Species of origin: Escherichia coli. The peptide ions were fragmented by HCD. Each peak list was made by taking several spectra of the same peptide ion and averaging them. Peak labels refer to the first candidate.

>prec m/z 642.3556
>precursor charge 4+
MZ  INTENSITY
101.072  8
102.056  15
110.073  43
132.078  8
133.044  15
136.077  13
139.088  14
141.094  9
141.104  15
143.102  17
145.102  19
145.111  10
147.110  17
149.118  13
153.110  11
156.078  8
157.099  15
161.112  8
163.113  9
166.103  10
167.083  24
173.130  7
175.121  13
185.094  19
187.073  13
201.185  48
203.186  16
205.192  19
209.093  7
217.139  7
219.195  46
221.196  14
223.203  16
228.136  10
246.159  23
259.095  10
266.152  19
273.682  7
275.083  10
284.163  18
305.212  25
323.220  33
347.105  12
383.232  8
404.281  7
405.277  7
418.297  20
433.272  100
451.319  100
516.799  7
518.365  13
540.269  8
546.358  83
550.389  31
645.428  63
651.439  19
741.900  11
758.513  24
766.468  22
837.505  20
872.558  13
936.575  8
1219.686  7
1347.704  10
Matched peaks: y1 +K[iTRAQ8plex] at 451.319 | y2 +V at 550.389 | y3 +T at 651.439 | y4 +N[Deamidated] at 766.468 | y5 +A at 837.505 | y6 +V at 936.575 | b1 +[iTRAQ8plex]-Q at 433.272 | b2 +I at 546.358 | b3 +V at 645.428 | b4 +L at 758.513 | b5 +N at 872.558 | b9 at 1347.704 | a1 at 405.277 | a2 at 518.365 | internal PS-CO at 157.099 | internal PS-H2O at 167.083 | internal PS at 185.094 | internal GE at 187.073 | internal LN at 228.136 | internal EE at 259.095 | internal PSV-H2O at 266.152 | internal NC[Carbamidomethyl] at 275.083 | internal PSV at 284.163 | internal C[Carbamidomethyl]GE at 347.105 | internal PSVV at 383.232 | Q immonium at 101.072 | E immonium at 102.056 | C(cam) immonium at 133.044 | cleaved tag at 305.212
Proposed sequence: [iTRAQ8plex]-QIVLNC[Carbamidomethyl]GEEPSVVAN[Deamidated]TVK[iTRAQ8plex] (confident)
Mods: an iTRAQ 8-plex tag on the N-terminus, carbamidomethylation on C6, deamidation on N15 and an iTRAQ 8-plex tag on K18
Calculated monoisotopic mass: 2565.3934 Da
From protein: Chaperonin GroEL (groEL, P0A6F5)
Residues: 453-470